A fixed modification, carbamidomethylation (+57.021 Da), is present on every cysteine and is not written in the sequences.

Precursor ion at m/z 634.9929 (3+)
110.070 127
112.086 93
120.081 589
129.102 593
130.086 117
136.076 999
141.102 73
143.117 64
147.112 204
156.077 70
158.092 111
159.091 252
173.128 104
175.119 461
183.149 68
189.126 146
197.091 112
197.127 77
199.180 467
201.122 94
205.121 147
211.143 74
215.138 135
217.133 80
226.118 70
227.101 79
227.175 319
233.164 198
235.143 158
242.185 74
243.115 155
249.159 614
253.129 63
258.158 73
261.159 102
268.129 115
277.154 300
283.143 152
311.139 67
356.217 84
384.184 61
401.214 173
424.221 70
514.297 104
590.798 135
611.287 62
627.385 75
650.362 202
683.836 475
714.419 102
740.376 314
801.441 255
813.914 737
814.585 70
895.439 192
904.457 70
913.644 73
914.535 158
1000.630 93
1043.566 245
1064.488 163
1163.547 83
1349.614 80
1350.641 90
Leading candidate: LYFIWVCRDIQSFR - 0.99
Theoretical neutral mass: 1901.9611 Da
Precursor mass error: -2.2 ppm
Matched intensity: 53%
Bonds covered: 7 of 13
Neutral mass: 1901.957 Da
Order taken from the database: V6-D9, I10-F13
Peak identities:
110.070 127 ?
112.086 93 imm. R-NH3
120.081 589 imm. F
129.102 593 ?
130.086 117 ?
136.076 999 imm. Y
141.102 73 ?
143.117 64 ?
147.112 204 ?
156.077 70 ?
158.092 111 y1-NH3
159.091 252 imm. W
173.128 104 ?
175.119 461 y1
183.149 68 ?
189.126 146 ?
197.091 112 ?
197.127 77 ?
199.180 467 ?
201.122 94 ?
205.121 147 ?
211.143 74 ?
215.138 135 ?
217.133 80 ?
226.118 70 ?
227.101 79 ?
227.175 319 ?
233.164 198 int(FI-CO)
235.143 158 ?
242.185 74 ?
243.115 155 ?
249.159 614 a2
253.129 63 ?
258.158 73 ?
261.159 102 int(FI)
268.129 115 ?
277.154 300 b2
283.143 152 int(YF-CO)
311.139 67 int(YF)
356.217 84 ?
384.184 61 ?
401.214 173 ?
424.221 70 b3
514.297 104 ?
590.798 135 y9^2+
611.287 62 ?
627.385 75 ?
650.362 202 y5
683.836 475 y10^2+
714.419 102 ?
740.376 314 y11^2+
801.441 255 ?
813.914 737 y12^2+
814.585 70 ?
895.439 192 y13^2+
904.457 70 y7-NH3
913.644 73 ?
914.535 158 ?
1000.630 93 ?
1043.566 245 ?
1064.488 163 y8-NH3
1163.547 83 y9-NH3
1349.614 80 ?
1350.641 90 ?

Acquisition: Experimental condition: run type: standard. Fragmentation by HCD. Material: synthetic peptides.